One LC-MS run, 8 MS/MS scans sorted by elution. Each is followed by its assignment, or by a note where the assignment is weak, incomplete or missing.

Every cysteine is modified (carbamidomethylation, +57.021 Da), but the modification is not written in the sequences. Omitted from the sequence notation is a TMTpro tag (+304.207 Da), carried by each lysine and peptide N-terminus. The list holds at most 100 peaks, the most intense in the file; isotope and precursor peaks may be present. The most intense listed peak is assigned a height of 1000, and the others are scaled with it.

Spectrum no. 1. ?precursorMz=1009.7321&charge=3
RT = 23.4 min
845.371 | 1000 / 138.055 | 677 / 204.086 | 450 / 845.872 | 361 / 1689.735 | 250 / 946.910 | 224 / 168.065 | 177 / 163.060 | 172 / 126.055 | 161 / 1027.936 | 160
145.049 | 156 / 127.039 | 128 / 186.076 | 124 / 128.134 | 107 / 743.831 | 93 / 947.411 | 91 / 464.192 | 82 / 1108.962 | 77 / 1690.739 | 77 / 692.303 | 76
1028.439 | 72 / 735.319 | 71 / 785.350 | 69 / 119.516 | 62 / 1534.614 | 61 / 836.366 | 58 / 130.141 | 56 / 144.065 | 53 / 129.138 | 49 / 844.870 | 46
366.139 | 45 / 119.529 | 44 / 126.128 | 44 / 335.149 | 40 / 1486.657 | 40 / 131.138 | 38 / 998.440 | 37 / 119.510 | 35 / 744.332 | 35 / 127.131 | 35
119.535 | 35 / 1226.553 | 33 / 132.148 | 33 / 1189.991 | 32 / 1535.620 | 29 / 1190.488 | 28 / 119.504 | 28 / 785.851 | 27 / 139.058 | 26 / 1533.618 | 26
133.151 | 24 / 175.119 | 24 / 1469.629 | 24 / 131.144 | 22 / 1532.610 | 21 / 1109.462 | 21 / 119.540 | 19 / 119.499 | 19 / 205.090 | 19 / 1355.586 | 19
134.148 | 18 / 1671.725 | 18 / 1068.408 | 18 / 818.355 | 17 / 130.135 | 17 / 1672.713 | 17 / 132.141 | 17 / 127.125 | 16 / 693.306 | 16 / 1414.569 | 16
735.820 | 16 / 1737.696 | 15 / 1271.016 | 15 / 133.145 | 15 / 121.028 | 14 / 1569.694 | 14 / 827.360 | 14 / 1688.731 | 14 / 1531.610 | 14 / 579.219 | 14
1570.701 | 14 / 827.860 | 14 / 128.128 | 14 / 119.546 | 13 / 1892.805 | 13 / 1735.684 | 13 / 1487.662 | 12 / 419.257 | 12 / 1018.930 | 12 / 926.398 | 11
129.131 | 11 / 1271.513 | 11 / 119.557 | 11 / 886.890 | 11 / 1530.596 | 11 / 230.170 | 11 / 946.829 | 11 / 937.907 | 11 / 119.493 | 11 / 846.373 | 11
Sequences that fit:
1. N(+1540.53)CTDIDECR | 90%
Modifications: an N-glycan of composition HexNAc2Hex7 on N1; Intensity explained: 74%
Annotation: 126.128 is tag reporter, 127.125 is tag reporter, 127.131 is tag reporter, 128.128 is tag reporter, 128.134 is tag reporter, 129.131 is tag reporter, 129.138 is tag reporter, 130.135 is tag reporter, 130.141 is tag reporter, 131.138 is tag reporter, 131.144 is tag reporter, 132.141 is tag reporter, 132.148 is tag reporter, 133.145 is tag reporter, 133.151 is tag reporter, 134.148 is tag reporter, 138.055 is HexNAc fragment, 139.058 is HexNAc fragment+i, 144.065 is HexNAc fragment, 168.065 is HexNAc-2H2O, 175.119 is y1, 186.076 is HexNAc-H2O, 204.086 is HexNAc, 205.090 is HexNAc+i, 335.149 is y2, 366.139 is HexHexNAc, 419.257 is b1, 464.192 is y3, 579.219 is y4, 692.303 is y5, 693.306 is y5+i, 743.831 is Y0²⁺, 744.332 is Y0²⁺+i, 845.371 is Y1²⁺, 845.872 is Y1²⁺+i, 846.373 is Y1²⁺+2i, 946.910 is Y2²⁺, 947.411 is Y2²⁺+i, 1027.936 is Y3²⁺, 1028.439 is Y3²⁺+i, 1068.408 is y8, 1108.962 is Y4²⁺, 1109.462 is Y4²⁺+i, 1189.991 is Y5²⁺, 1190.488 is Y5²⁺+i, 1486.657 is Y0, 1487.662 is Y0+i, 1689.735 is Y1, 1690.739 is Y1+i, 1892.805 is Y2

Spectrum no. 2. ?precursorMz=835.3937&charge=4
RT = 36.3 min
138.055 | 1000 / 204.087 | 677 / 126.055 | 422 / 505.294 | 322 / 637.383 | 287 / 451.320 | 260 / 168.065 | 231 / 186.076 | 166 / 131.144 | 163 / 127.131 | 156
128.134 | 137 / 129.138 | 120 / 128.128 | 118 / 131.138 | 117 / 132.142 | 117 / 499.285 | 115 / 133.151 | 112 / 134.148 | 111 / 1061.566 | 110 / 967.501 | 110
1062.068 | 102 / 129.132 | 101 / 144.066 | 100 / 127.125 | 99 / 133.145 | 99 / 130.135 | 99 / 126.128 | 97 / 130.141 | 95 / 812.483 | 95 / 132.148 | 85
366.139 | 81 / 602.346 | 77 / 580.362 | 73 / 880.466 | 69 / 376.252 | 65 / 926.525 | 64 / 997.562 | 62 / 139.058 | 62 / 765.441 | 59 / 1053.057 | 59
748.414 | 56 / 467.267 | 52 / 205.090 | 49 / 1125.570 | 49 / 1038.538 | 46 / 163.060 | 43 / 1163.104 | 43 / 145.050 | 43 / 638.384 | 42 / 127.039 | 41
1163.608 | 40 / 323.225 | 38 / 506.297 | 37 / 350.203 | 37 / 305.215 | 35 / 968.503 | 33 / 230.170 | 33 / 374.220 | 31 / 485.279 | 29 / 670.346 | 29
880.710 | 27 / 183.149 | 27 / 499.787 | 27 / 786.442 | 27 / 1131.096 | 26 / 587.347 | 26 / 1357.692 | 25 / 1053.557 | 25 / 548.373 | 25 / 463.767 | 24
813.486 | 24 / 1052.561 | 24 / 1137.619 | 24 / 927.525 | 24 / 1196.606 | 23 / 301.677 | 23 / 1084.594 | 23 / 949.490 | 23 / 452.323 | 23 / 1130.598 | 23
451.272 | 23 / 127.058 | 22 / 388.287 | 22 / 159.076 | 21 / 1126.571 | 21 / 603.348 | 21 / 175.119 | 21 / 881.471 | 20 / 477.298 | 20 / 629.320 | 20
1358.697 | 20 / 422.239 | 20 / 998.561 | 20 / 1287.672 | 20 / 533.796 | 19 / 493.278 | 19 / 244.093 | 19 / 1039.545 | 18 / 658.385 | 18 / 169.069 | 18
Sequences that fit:
1. AEPPLN(+1216.42)ASASDQGEK | 90%
Modifications: an N-glycan of composition HexNAc2Hex5 on N6; Intensity explained: 83%
Annotation: 126.128 is tag reporter, 127.125 is tag reporter, 127.131 is tag reporter, 128.128 is tag reporter, 128.134 is tag reporter, 129.132 is tag reporter, 129.138 is tag reporter, 130.135 is tag reporter, 130.141 is tag reporter, 131.138 is tag reporter, 131.144 is tag reporter, 132.142 is tag reporter, 132.148 is tag reporter, 133.145 is tag reporter, 133.151 is tag reporter, 134.148 is tag reporter, 138.055 is HexNAc fragment, 139.058 is HexNAc fragment+i, 144.066 is HexNAc fragment, 159.076 is internal AS, 168.065 is HexNAc-2H2O, 169.069 is HexNAc-2H2O+i, 186.076 is HexNAc-H2O, 204.087 is HexNAc, 205.090 is HexNAc+i, 244.093 is internal DQ, 305.215 is intact tag, 366.139 is HexHexNAc, 374.220 is y4-H2O²⁺, 376.252 is b1, 422.239 is internal PPLN, 451.320 is y1, 452.323 is y1+i, 477.298 is a2, 493.278 is internal PPLNA, 505.294 is b2, 506.297 is b2+i, 580.362 is y2, 602.346 is b3, 603.348 is b3+i, 637.383 is y3, 638.384 is y3+i, 748.414 is y4-NH3, 765.441 is y4, 812.483 is b5, 813.486 is b5+i, 880.466 is y5, 881.471 is y5+i, 926.525 is b6, 927.525 is b6+i, 949.490 is y6-H2O, 967.501 is y6, 968.503 is y6+i, 997.562 is b7, 998.561 is b7+i, 1038.538 is y7, 1039.545 is y7+i, 1061.566 is Y0²⁺, 1062.068 is Y0²⁺+i, 1084.594 is b8, 1125.570 is y8, 1126.571 is y8+i, 1137.619 is b9-H2O, 1163.104 is Y1²⁺, 1163.608 is Y1²⁺+i, 1196.606 is y9, 1357.692 is b11, 1358.697 is b11+i

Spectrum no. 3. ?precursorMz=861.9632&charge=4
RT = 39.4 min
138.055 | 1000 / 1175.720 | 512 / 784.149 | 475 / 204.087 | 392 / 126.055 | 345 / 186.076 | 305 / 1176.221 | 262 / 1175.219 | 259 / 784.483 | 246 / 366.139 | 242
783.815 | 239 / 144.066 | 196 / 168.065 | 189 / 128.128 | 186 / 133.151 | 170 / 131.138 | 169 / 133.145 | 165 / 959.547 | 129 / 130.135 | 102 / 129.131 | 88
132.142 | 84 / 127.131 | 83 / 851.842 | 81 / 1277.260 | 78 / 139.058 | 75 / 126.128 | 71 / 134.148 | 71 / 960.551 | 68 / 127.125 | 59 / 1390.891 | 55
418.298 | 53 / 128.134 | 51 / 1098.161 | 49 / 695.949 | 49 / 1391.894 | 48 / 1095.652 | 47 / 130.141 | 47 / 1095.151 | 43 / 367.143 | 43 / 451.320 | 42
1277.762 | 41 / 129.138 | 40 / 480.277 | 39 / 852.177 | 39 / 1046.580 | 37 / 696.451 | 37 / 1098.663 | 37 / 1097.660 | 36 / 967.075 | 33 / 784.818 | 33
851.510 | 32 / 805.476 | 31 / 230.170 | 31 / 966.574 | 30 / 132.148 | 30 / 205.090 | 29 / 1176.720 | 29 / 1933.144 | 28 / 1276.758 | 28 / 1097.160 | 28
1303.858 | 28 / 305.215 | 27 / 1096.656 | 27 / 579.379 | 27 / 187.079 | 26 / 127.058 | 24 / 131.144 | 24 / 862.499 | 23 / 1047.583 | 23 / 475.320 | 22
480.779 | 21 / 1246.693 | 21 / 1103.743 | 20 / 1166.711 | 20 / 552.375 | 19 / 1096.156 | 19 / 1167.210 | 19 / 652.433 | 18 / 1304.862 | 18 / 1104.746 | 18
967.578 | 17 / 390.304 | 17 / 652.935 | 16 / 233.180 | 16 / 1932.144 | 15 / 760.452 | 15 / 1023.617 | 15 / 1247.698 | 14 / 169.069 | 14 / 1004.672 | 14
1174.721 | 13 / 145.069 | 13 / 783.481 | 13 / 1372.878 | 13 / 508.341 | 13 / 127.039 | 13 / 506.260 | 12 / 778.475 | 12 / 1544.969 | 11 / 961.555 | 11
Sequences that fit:
1. IGPKVSLSPGPEQK, carrying O-linked sugar of composition HexNAc3Hex3 (+1095.397 Da) at an undetermined site | 90%
Annotation: 126.128 is tag reporter, 127.125 is tag reporter, 127.131 is tag reporter, 128.128 is tag reporter, 128.134 is tag reporter, 129.131 is tag reporter, 129.138 is tag reporter, 130.135 is tag reporter, 130.141 is tag reporter, 131.138 is tag reporter, 131.144 is tag reporter, 132.142 is tag reporter, 132.148 is tag reporter, 133.145 is tag reporter, 133.151 is tag reporter, 134.148 is tag reporter, 138.055 is HexNAc fragment, 139.058 is HexNAc fragment+i, 144.066 is HexNAc fragment, 145.069 is HexNAc fragment+i, 168.065 is HexNAc-2H2O, 169.069 is HexNAc-2H2O+i, 186.076 is HexNAc-H2O, 187.079 is HexNAc-H2O+i, 204.087 is HexNAc, 205.090 is HexNAc+i, 305.215 is intact tag, 366.139 is HexHexNAc, 367.143 is HexHexNAc+i, 390.304 is a1, 418.298 is b1, 451.320 is y1, 475.320 is b2, 480.277 is y6²⁺, 480.779 is y6²⁺+i, 552.375 is b5²⁺, 579.379 is y2, 652.433 is b7²⁺, 652.935 is b7²⁺+i, 695.949 is b8²⁺, 696.451 is b8²⁺+i, 783.815 is Y0³⁺, 784.149 is Y0³⁺+i, 784.483 is Y0³⁺+2i, 784.818 is Y0³⁺+3i, 805.476 is y4, 851.510 is Y1³⁺, 851.842 is Y1³⁺+i, 852.177 is Y1³⁺+2i, 959.547 is y6, 960.551 is y6+i, 961.555 is y6+2i, 966.574 is y13²⁺, 967.075 is y13²⁺+i, 967.578 is y13²⁺+2i, 1004.672 is b4, 1046.580 is y7, 1047.583 is y7+i, 1103.743 is b5, 1104.746 is b5+i, 1175.219 is Y0²⁺, 1175.720 is Y0²⁺+i, 1176.221 is Y0²⁺+2i, 1176.720 is Y0²⁺+3i, 1246.693 is y9, 1247.698 is y9+i, 1276.758 is Y1²⁺, 1277.260 is Y1²⁺+i, 1277.762 is Y1²⁺+2i, 1303.858 is b7, 1304.862 is b7+i, 1372.878 is b8-H2O, 1390.891 is b8, 1391.894 is b8+i, 1544.969 is b10, 1932.144 is y13, 1933.144 is y13+i

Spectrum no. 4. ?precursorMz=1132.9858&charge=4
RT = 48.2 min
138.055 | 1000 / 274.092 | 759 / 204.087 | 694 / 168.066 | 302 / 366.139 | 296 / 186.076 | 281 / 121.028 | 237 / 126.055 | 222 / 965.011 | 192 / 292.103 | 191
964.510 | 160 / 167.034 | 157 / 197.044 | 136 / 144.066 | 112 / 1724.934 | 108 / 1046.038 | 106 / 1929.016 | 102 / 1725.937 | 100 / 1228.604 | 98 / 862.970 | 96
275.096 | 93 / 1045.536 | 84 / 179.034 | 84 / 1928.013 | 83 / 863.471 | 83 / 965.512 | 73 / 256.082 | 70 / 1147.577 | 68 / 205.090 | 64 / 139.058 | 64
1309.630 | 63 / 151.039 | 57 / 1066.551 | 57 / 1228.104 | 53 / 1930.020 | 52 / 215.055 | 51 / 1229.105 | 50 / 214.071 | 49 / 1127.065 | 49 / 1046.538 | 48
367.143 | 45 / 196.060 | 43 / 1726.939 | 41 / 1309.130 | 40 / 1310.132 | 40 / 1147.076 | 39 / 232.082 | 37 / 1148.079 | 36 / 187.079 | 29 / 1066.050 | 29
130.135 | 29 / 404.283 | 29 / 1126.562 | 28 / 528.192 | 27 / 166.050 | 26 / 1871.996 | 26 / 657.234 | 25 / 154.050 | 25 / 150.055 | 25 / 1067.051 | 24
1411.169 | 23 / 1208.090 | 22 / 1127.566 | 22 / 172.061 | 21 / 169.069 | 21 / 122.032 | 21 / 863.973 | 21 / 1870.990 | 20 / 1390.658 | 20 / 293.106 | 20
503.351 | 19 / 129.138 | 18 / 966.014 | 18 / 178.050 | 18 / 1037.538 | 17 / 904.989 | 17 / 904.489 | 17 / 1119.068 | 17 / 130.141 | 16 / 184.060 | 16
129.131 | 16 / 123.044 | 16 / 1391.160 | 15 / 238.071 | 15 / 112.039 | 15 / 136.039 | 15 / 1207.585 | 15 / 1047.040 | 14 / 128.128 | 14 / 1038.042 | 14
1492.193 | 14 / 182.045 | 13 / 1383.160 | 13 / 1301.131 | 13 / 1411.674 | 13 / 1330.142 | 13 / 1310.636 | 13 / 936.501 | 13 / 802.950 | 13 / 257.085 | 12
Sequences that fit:
1. VVAEN(+3007.06)ITQTSR | 90%
Modifications: an N-glycan of composition HexNAc5Hex6Fuc1NeuAc3 on N5; Intensity explained: 72%
Annotation: 128.128 is tag reporter, 129.131 is tag reporter, 129.138 is tag reporter, 130.135 is tag reporter, 130.141 is tag reporter, 138.055 is HexNAc fragment, 139.058 is HexNAc fragment+i, 144.066 is HexNAc fragment, 168.066 is HexNAc-2H2O, 169.069 is HexNAc-2H2O+i, 186.076 is HexNAc-H2O, 187.079 is HexNAc-H2O+i, 204.087 is HexNAc, 205.090 is HexNAc+i, 274.092 is NeuAc-H2O, 275.096 is NeuAc-H2O+i, 292.103 is NeuAc, 293.106 is NeuAc+i, 366.139 is HexHexNAc, 367.143 is HexHexNAc+i, 404.283 is b1, 503.351 is b2, 528.192 is Hex2HexNAc, 657.234 is HexHexNAcNeuAc, 862.970 is Y1²⁺, 863.471 is Y1²⁺+i, 863.973 is Y1²⁺+2i, 964.510 is Y2²⁺, 965.011 is Y2²⁺+i, 965.512 is Y2²⁺+2i, 966.014 is Y2²⁺+3i, 1037.538 is Y2+Fuc²⁺, 1038.042 is Y2+Fuc²⁺+i, 1045.536 is Y3²⁺, 1046.038 is Y3²⁺+i, 1046.538 is Y3²⁺+2i, 1047.040 is Y3²⁺+3i, 1126.562 is Y4²⁺, 1127.065 is Y4²⁺+i, 1127.566 is Y4²⁺+2i, 1207.585 is Y5²⁺, 1208.090 is Y5²⁺+i, 1724.934 is Y1, 1725.937 is Y1+i, 1726.939 is Y1+2i, 1870.990 is Y1+Fuc, 1871.996 is Y1+Fuc+i, 1928.013 is Y2, 1929.016 is Y2+i, 1930.020 is Y2+2i

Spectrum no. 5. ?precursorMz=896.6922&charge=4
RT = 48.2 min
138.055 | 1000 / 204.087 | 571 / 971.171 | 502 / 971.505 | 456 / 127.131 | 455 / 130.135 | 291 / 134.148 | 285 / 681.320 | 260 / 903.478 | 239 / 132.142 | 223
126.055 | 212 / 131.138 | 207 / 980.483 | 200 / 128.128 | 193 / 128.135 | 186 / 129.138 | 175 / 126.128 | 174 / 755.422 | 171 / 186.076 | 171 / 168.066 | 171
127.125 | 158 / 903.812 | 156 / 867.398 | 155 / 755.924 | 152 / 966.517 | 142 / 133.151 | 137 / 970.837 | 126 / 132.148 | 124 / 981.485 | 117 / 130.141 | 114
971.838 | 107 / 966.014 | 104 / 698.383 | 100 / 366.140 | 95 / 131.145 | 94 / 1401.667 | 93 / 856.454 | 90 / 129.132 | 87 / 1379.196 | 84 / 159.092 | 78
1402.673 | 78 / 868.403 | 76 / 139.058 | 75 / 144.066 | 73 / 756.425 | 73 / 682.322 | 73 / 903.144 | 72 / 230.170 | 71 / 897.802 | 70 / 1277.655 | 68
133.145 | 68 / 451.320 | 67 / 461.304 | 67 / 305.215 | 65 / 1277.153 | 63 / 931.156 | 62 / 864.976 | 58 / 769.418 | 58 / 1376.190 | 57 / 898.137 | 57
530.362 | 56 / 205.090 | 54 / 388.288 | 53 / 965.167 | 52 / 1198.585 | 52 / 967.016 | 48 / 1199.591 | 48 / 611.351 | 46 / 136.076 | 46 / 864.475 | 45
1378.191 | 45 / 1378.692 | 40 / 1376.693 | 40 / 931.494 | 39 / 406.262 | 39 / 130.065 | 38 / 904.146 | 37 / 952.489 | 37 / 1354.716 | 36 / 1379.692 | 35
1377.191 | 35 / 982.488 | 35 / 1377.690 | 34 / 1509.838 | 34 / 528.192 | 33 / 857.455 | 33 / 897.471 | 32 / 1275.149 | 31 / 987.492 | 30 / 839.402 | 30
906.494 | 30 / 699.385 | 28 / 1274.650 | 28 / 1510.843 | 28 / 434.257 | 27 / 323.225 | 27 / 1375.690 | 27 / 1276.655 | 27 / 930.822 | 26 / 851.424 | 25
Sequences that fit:
1. TCDWLPKPNMSASCK plus an N-glycan near 876 Da; its composition is open | 90%
Annotation: 126.128 is tag reporter, 127.125 is tag reporter, 127.131 is tag reporter, 128.128 is tag reporter, 128.135 is tag reporter, 129.132 is tag reporter, 129.138 is tag reporter, 130.135 is tag reporter, 130.141 is tag reporter, 131.138 is tag reporter, 131.145 is tag reporter, 132.142 is tag reporter, 132.148 is tag reporter, 133.145 is tag reporter, 133.151 is tag reporter, 134.148 is tag reporter, 138.055 is HexNAc fragment, 139.058 is HexNAc fragment+i, 144.066 is HexNAc fragment, 159.092 is imm. W, 168.066 is HexNAc-2H2O, 186.076 is HexNAc-H2O, 204.087 is HexNAc, 205.090 is HexNAc+i, 305.215 is intact tag, 366.140 is HexHexNAc, 406.262 is b1, 451.320 is y1, 528.192 is Hex2HexNAc, 530.362 is internal PK, 611.351 is y2, 681.320 is b3, 682.322 is b3+i, 698.383 is y3, 699.385 is y3+i, 755.422 is b7²⁺, 755.924 is b7²⁺+i, 756.425 is b7²⁺+2i, 769.418 is y4, 839.402 is a4, 856.454 is y5, 857.455 is y5+i, 864.475 is y10²⁺, 864.976 is y10²⁺+i, 867.398 is b4, 868.403 is b4+i, 903.144 is Y0³⁺, 952.489 is a5, 970.837 is Y1³⁺, 980.483 is b5, 981.485 is b5+i, 982.488 is b5+2i, 987.492 is y6, 1198.585 is y8, 1199.591 is y8+i, 1509.838 is b7, 1510.843 is b7+i

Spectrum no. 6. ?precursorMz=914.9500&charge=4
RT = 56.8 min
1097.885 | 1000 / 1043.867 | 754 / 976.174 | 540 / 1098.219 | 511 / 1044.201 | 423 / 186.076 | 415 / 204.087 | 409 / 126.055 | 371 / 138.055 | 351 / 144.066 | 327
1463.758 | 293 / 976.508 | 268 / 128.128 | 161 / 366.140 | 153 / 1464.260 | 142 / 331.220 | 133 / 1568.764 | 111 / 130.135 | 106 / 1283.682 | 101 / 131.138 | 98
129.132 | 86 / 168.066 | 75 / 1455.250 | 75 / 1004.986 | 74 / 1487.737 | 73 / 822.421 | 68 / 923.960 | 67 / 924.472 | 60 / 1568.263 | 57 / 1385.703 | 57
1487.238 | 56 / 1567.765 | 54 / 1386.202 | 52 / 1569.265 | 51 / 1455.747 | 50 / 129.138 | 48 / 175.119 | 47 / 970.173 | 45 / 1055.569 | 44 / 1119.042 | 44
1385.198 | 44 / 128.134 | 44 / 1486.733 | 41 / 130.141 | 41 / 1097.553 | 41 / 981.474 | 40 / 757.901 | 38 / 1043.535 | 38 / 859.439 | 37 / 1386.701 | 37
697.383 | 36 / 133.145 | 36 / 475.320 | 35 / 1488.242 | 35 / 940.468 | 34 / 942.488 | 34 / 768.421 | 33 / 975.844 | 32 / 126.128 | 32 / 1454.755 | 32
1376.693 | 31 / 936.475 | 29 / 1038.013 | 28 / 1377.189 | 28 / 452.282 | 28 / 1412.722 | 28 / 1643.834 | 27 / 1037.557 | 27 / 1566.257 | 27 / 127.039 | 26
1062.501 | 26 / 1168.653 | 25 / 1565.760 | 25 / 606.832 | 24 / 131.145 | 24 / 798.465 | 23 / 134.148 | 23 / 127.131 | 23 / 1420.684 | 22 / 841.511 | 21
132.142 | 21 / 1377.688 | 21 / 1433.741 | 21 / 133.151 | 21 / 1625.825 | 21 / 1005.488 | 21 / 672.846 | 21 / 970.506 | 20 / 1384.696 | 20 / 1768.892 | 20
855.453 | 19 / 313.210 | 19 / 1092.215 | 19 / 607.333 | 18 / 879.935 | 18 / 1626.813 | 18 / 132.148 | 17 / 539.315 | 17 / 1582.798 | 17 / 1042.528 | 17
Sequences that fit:
1. FSGTASSIIDEGLGEVGTVNEIDRR plus O-linked sugar of composition HexNAc2Hex2 (+730.264 Da), site not determined | 90%
Annotation: 126.128 is tag reporter, 127.131 is tag reporter, 128.128 is tag reporter, 128.134 is tag reporter, 129.132 is tag reporter, 129.138 is tag reporter, 130.135 is tag reporter, 130.141 is tag reporter, 131.138 is tag reporter, 131.145 is tag reporter, 132.142 is tag reporter, 132.148 is tag reporter, 133.145 is tag reporter, 133.151 is tag reporter, 134.148 is tag reporter, 138.055 is HexNAc fragment, 144.066 is HexNAc fragment, 168.066 is HexNAc-2H2O, 175.119 is y1, 186.076 is HexNAc-H2O, 204.087 is HexNAc, 313.210 is y2-H2O, 331.220 is y2, 366.140 is HexHexNAc, 452.282 is b1, 539.315 is b2, 672.846 is y12²⁺, 697.383 is b4, 757.901 is y14²⁺, 768.421 is b5, 822.421 is y15²⁺, 855.453 is b6, 879.935 is y16²⁺, 936.475 is y17²⁺, 942.488 is b7, 976.174 is Y0³⁺, 976.508 is Y0³⁺+i, 1037.557 is b8-H2O, 1042.528 is y9-NH3, 1043.867 is Y1³⁺, 1044.201 is Y1³⁺+i, 1055.569 is b8, 1168.653 is b9, 1283.682 is b10, 1376.693 is b24²⁺, 1377.189 is b24²⁺+i, 1377.688 is b24²⁺+2i, 1412.722 is b11, 1463.758 is Y0²⁺, 1464.260 is Y0²⁺+i, 1625.825 is y15-H2O, 1643.834 is y15, 1768.892 is b15

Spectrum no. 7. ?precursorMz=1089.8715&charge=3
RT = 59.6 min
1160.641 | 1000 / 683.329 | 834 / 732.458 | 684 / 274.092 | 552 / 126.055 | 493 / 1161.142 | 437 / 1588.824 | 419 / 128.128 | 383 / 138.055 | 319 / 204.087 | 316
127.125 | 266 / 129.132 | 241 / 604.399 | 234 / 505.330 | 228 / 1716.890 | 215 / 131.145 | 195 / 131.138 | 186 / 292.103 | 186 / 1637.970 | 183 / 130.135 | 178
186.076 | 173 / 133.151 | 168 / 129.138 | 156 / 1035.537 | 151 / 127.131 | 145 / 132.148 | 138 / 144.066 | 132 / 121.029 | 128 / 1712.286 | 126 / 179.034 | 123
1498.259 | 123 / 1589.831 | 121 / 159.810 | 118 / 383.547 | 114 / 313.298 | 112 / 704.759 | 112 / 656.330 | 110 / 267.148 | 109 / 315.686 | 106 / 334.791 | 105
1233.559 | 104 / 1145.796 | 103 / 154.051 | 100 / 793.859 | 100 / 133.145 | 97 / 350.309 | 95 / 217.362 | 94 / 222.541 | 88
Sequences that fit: not identified

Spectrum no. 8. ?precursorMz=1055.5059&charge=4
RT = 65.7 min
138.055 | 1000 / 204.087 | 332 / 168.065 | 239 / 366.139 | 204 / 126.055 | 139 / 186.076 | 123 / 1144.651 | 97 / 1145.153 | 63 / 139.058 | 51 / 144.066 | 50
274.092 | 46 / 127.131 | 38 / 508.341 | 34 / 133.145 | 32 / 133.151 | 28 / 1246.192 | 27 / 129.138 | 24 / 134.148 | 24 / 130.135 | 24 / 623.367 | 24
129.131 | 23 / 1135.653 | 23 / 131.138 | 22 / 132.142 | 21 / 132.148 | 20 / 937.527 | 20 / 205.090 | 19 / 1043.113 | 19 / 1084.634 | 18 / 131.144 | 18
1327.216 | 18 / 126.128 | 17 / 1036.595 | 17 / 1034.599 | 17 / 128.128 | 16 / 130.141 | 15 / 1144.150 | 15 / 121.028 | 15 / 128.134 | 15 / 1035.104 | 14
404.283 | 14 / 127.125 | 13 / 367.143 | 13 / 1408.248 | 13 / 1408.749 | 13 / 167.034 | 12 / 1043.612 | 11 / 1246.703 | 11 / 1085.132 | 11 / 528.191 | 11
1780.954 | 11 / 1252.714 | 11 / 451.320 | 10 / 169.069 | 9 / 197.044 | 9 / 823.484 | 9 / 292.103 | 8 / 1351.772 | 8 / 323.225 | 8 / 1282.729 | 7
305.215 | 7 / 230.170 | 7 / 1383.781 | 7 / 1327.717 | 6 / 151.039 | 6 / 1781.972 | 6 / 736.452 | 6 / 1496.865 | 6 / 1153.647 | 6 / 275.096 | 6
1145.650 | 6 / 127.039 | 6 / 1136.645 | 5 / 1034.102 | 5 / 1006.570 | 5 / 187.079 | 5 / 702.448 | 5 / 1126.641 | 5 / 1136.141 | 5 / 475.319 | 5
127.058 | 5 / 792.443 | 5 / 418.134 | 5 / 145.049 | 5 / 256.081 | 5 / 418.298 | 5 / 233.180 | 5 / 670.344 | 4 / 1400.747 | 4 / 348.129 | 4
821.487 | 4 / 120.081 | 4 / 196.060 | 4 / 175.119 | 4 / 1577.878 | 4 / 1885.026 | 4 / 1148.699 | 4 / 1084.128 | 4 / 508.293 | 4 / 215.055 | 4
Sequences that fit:
1. VANLTFVVNSLDGK plus an N-glycan near 2134 Da; its composition is open | 90%
Annotation: 126.128 is tag reporter, 127.125 is tag reporter, 127.131 is tag reporter, 128.128 is tag reporter, 128.134 is tag reporter, 129.131 is tag reporter, 129.138 is tag reporter, 130.135 is tag reporter, 130.141 is tag reporter, 131.138 is tag reporter, 131.144 is tag reporter, 132.142 is tag reporter, 132.148 is tag reporter, 133.145 is tag reporter, 133.151 is tag reporter, 134.148 is tag reporter, 138.055 is HexNAc fragment, 139.058 is HexNAc fragment+i, 144.066 is HexNAc fragment, 168.065 is HexNAc-2H2O, 169.069 is HexNAc-2H2O+i, 186.076 is HexNAc-H2O, 187.079 is HexNAc-H2O+i, 204.087 is HexNAc, 205.090 is HexNAc+i, 305.215 is intact tag, 366.139 is HexHexNAc, 367.143 is HexHexNAc+i, 404.283 is b1, 508.341 is y2, 528.191 is Hex2HexNAc, 623.367 is y3, 937.527 is y6, 1036.595 is y7, 1043.113 is Y0²⁺, 1043.612 is Y0²⁺+i, 1135.653 is y8, 1144.651 is Y1²⁺, 1145.153 is Y1²⁺+i, 1145.650 is Y1²⁺+2i, 1246.192 is Y2²⁺, 1246.703 is Y2²⁺+i, 1327.216 is Y3²⁺, 1327.717 is Y3²⁺+i, 1408.248 is Y4²⁺, 1408.749 is Y4²⁺+i

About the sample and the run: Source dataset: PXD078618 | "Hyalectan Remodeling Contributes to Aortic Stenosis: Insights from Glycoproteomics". Sample species: Homo sapiens. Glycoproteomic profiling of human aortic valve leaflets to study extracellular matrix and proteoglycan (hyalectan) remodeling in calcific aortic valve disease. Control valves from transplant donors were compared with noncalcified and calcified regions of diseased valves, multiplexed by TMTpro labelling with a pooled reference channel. Guanidine HCl extracts of valve leaflets; reduction, alkylation, trypsin/LysC digestion, C18 cleanup, TMTpro 16plex labelling, HILIC-Z glycopeptide enrichment into 16 fractions; nanoLC C18 on Orbitrap Ascend with HCD-alt-EThcD. Experimental condition: material: aortic valve leaflet; extract: guanidine HCl extract, glycopeptide enriched (HILIC-Z); multiplexed groups: control valve, noncalcified and calcified regions of diseased valve, pooled reference. The peptides come from proteins digested with trypsin. Fragmentation by HCD; spectra measured on Orbitrap Ascend.